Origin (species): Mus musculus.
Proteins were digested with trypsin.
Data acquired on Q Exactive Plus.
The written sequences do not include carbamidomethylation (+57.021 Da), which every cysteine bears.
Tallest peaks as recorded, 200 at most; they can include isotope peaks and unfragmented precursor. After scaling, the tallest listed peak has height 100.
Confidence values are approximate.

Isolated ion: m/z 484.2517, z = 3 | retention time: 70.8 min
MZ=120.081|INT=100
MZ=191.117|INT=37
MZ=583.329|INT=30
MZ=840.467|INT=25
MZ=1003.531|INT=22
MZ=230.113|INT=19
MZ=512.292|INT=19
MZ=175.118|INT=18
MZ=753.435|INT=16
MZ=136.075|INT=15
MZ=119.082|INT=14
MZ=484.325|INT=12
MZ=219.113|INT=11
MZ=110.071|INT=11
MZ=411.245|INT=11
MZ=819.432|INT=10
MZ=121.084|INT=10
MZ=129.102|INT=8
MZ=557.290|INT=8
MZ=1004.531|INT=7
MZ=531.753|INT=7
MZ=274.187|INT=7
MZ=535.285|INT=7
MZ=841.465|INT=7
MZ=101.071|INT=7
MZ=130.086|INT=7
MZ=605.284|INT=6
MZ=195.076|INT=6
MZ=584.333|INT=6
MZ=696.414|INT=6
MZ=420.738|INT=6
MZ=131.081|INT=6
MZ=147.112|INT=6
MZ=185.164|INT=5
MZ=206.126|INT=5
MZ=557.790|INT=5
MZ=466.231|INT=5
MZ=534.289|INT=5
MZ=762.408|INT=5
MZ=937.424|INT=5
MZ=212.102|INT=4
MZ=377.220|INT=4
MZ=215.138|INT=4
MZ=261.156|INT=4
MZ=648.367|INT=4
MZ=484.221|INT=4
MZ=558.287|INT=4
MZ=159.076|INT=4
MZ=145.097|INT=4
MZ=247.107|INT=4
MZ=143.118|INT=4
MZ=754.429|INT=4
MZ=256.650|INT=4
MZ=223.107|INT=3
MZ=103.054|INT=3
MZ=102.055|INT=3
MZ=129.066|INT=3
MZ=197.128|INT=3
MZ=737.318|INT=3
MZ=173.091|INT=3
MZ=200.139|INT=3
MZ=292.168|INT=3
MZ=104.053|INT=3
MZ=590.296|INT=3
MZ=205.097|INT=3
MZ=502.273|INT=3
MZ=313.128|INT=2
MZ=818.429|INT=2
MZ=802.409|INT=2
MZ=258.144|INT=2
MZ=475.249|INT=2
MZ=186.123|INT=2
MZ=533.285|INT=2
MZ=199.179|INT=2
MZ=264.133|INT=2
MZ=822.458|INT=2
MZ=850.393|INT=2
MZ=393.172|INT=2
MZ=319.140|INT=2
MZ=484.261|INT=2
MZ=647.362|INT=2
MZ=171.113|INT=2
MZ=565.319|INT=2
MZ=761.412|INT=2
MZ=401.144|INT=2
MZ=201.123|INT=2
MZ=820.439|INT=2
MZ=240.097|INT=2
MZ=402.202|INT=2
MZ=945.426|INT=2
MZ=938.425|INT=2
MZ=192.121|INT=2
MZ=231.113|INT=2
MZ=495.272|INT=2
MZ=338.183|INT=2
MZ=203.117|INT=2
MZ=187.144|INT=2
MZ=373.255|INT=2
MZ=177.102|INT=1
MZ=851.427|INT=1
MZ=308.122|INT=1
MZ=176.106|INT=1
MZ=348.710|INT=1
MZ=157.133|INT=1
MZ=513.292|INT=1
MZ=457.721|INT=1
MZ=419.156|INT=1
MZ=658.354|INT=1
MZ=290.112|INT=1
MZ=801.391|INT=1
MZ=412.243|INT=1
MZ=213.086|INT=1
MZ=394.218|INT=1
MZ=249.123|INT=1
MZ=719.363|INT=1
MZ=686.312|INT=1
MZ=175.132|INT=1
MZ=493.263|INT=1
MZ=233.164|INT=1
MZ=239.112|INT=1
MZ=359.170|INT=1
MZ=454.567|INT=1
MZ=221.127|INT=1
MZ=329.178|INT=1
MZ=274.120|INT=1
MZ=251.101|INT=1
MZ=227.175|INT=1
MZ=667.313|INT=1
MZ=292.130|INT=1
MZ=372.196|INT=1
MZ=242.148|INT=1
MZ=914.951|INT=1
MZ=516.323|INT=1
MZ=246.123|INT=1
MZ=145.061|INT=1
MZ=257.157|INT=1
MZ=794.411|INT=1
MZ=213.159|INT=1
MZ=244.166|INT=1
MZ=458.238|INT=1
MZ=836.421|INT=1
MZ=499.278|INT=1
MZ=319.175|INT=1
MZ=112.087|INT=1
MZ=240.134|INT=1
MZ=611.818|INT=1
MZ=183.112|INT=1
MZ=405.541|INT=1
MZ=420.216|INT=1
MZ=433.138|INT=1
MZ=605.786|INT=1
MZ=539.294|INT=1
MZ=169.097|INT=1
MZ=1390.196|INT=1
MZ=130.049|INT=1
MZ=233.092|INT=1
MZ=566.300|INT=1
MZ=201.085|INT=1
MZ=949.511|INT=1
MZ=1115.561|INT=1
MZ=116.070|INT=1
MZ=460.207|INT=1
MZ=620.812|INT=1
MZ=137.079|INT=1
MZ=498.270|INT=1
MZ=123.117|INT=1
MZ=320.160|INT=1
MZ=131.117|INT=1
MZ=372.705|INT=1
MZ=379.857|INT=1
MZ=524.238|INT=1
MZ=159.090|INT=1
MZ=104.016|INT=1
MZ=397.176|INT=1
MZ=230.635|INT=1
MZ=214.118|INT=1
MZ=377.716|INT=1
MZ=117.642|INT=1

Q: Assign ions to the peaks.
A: 101.071 = imm Q, 110.071 = imm H, 112.087 = imm R-17, 120.081 = imm F, 121.084 = imm F 13C, 136.075 = imm Y, 137.079 = imm Y 13C, 143.118 = int. GL-28, 145.061 = int. SG, 145.097 = int. AT-28, 171.113 = int. GL, 173.091 = int. AT, 175.118 = y1, 191.117 = a2, 192.121 = a2 13C, 206.126 = y3^2, 212.102 = int. TQ-18, 219.113 = b2, 221.127 = int. FT-28, 223.107 = int. YS-28, 230.113 = int. TQ, 231.113 = int. FT-18, 233.092 = int. YS-18, 239.112 = int. TH, 240.134 = int. SGL-18, 242.148 = int. GLA, 249.123 = int. FT, 251.101 = int. YS, 256.650 = y4^2, 258.144 = int. SGL, 264.133 = int. QY-28, 274.187 = y2, 290.112 = int. YSG-18, 292.130 = int. QY, 292.168 = y5^2, 308.122 = int. YSG, 320.160 = b3, 338.183 = int. THV, 348.710 = y6^2, 377.220 = y7^2, 394.218 = y3-17, 411.245 = y3, 420.738 = y8^2, 493.263 = y9-18^2, 502.273 = y9^2, 512.292 = y4, 513.292 = y4 13C, 557.290 = y10-18^2, 557.790 = y10-18^2 13C, 558.287 = y10-18^2 13C2, 565.319 = y5-18, 566.300 = y10^2, 583.329 = y5, 584.333 = y5 13C, 696.414 = y6, 737.318 = b7-18, 753.435 = y7, 822.458 = y8-18, 840.467 = y8, 841.465 = y8 13C, 1003.531 = y9, 1004.531 = y9 13C

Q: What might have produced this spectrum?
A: AFTQYSGLATHVR - 99%